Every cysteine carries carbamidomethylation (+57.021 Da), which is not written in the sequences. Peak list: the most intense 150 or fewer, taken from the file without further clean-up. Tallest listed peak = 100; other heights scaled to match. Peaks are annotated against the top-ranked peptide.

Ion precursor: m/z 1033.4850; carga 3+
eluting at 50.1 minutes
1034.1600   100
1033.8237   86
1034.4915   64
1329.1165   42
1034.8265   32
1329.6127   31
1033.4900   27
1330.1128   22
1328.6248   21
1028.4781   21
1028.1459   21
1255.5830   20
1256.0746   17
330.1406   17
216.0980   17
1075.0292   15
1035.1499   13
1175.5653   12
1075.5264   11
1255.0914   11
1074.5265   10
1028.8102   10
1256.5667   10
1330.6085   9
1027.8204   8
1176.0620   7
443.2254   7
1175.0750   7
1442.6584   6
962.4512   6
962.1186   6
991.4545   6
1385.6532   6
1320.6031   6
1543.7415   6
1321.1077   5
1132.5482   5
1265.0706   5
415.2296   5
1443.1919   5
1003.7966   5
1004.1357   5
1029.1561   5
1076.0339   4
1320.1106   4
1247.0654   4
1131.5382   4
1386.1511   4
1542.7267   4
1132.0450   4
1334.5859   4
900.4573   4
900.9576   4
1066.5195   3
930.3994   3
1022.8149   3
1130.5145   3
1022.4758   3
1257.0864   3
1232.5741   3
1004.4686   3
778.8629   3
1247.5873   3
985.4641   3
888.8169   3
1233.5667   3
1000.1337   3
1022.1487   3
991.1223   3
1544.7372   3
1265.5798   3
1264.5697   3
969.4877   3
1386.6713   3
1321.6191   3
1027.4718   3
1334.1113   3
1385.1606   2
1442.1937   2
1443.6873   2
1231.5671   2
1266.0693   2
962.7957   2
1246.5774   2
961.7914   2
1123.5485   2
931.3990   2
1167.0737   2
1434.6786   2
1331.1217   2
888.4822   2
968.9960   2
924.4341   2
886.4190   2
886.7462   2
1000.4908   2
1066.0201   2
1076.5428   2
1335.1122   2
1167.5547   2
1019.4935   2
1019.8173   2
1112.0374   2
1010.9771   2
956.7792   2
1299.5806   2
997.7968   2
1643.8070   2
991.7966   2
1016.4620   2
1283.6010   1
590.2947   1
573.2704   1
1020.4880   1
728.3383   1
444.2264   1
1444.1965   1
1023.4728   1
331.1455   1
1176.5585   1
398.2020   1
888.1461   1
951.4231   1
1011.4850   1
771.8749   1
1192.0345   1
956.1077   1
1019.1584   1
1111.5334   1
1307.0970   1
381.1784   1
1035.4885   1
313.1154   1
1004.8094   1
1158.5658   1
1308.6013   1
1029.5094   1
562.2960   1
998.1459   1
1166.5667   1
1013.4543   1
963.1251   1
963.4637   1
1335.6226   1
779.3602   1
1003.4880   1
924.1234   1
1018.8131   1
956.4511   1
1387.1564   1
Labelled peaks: y7 = 930.3994 | y9 = 1130.5145 | y10 = 1231.5671 | y13 = 1542.7267 | y13²⁺ = 771.8749 | y14 = 1643.8070 | y15²⁺ = 900.4573 | y16²⁺ = 968.9960 | y18²⁺ = 1074.5265 | y19²⁺ = 1131.5382 | y20²⁺ = 1175.0750 | y21²⁺ = 1255.0914 | y22²⁺ = 1328.6248 | y23²⁺ = 1385.1606 | y24²⁺ = 1442.1937 | y24³⁺ = 961.7914 | b2 = 216.0980 | b3 = 330.1406 | b4 = 443.2254 | b5 = 590.2947 | b11 = 1299.5806 | b12²⁺ = 728.3383 | b13²⁺ = 778.8629 | b20²⁺ = 1166.5667 | b21²⁺ = 1246.5774 | y18-NH3²⁺ = 1066.0201 | y22-NH3²⁺ = 1320.1106 | b3-NH3 = 313.1154 | b5-NH3 = 573.2704 | a4 = 415.2296 | precursor-H2O³⁺ = 1027.4718 | precursor-NH3³⁺ = 1027.8204 | precursor³⁺ = 1033.4900 | b3+i = 331.1455 | b4+i = 444.2264 | b13²⁺+i = 779.3602 | y15²⁺+i = 900.9576 | y7+i = 931.3990 | y24³⁺+i = 962.1186 | y24³⁺+2i = 962.4512 | precursor-NH3³⁺+i = 1028.1459 | precursor-NH3³⁺+2i = 1028.4781 | precursor-NH3³⁺+3i = 1028.8102 | precursor³⁺+i = 1033.8237 | precursor³⁺+2i = 1034.1600 | precursor³⁺+3i = 1034.4915 | y18-NH3²⁺+i = 1066.5195 | y18²⁺+i = 1075.0292 | y18²⁺+2i = 1075.5264 | y18²⁺+3i = 1076.0339 | y19²⁺+i = 1132.0450 | y19²⁺+2i = 1132.5482 | b20²⁺+i = 1167.0737 | y10+i = 1232.5741 | y10+2i = 1233.5667 | y21²⁺+i = 1255.5830 | y21²⁺+2i = 1256.0746 | y21²⁺+3i = 1256.5667 | y22-NH3²⁺+i = 1320.6031 | y22-NH3²⁺+2i = 1321.1077 | y22-NH3²⁺+3i = 1321.6191 | y22²⁺+i = 1329.1165 | y22²⁺+2i = 1329.6127 | y22²⁺+3i = 1330.1128 | y23²⁺+i = 1385.6532 | y23²⁺+2i = 1386.1511 | y13+i = 1543.7415 | y13+2i = 1544.7372
Suggested sequence: TNNIFCSNPNHRTPTLTSIYCRGCSK (very high, 99%)
Modifications: only the fixed ones
Molecular formula: C128H204N42O42S3
Calculated mass: 3097.4280 Da
Precursor error: +1.7 ppm
Matched intensity: 75%
Bonds covered: 16 of 25
Protein match: Protein PML (PML, P29590)
Taxon: Homo sapiens
Precursor neutral mass: 3097.433 Da
Order taken from the database: T1-N2, P9-N10, P14-L16, S18-I19, R22-K26

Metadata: In terms of species, the sample is from Homo sapiens. Sample details: strain: U2OS; treatment: untreated; time: 0 h; extract: His10-SUMO-2 conjugate purification (denaturing). Digestion protease: trypsin. Frag. method: HCD.